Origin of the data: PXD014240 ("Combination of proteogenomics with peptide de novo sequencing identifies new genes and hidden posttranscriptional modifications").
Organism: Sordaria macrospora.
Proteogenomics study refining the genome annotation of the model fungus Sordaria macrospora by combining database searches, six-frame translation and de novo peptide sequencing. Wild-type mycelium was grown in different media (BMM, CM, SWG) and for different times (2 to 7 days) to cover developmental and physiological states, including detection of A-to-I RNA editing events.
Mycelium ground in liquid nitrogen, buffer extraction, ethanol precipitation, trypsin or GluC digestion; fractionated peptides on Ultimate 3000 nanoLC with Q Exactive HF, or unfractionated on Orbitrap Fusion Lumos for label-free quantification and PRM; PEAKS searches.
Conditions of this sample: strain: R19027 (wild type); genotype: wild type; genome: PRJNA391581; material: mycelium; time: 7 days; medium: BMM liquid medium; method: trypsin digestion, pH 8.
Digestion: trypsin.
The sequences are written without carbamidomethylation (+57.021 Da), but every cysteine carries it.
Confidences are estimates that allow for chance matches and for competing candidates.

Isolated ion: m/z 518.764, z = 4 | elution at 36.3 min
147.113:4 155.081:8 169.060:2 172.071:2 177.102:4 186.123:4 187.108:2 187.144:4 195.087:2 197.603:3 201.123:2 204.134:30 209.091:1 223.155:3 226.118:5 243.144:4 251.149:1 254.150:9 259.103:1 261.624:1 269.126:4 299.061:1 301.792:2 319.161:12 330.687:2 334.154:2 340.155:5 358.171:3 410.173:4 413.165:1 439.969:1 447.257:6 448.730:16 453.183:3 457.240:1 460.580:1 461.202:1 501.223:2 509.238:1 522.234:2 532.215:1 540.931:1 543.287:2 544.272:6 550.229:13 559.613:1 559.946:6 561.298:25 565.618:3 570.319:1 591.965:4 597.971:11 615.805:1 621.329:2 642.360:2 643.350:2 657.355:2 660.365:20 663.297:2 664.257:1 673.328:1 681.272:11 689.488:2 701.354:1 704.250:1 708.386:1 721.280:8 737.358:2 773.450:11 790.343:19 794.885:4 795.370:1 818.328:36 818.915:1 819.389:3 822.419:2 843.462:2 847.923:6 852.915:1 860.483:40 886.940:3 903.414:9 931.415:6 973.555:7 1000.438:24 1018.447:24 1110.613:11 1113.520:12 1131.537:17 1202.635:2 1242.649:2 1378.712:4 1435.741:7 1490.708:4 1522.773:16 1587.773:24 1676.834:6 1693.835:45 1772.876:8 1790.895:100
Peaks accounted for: 147.113 (y1+ +K); 204.134 (y2+ +G); 319.161 (y3+ +D); 447.257 (y4+ +K); 561.298 (y5+ +N); 660.365 (y6+ +V); 330.687 (y6++); 773.450 (y7+ +L); 860.483 (y8+ +S); 973.555 (y9+ +I); 1110.613 (y10+ +H); 621.329 (y11++ +M); 1378.712 (y12+ +H); 1435.741 (y13+ +G); 1522.773 (y14+ +S); 818.915 (y15++ +N); 1693.835 (y16+ +G); 1790.895 (y17+ +P); 169.060 (b2+ +[Gln->pyro-Glu]-QG); 186.123 (y2-H2O+); 187.108 (y2-NH3+); 543.287 (y5-H2O+); 544.272 (y5-NH3+); 642.360 (y6-H2O+); 843.462 (y8-NH3+); 1772.876 (y17-H2O+); 886.940 (y17-H2O++); 254.150 (a3+); 155.081 (int. PG); 172.071 (int. GN); 195.087 (int. GH); 201.123 (int. IS); 223.155 (int. HI-CO); 243.144 (int. NK); 251.149 (int. HI); 259.103 (int. GNS); 269.126 (int. PGN); 358.171 (int. NKD); 457.240 (int. VNKD)
Best match: [Gln->pyro-Glu]-QGLPGNSGHMHISLVNKDGK 0.99
PTMs: cyclisation to pyroglutamate on the N-terminus
Chemical formula: C88H142N28O28S
Theoretical neutral mass: 2071.0269 Da
Protein: Glutamine synthetase (SMACR_05987, A0A8S8ZW67)
Residues: 246-265
Taxon: Sordaria macrospora
Observed mass: 2071.027 Da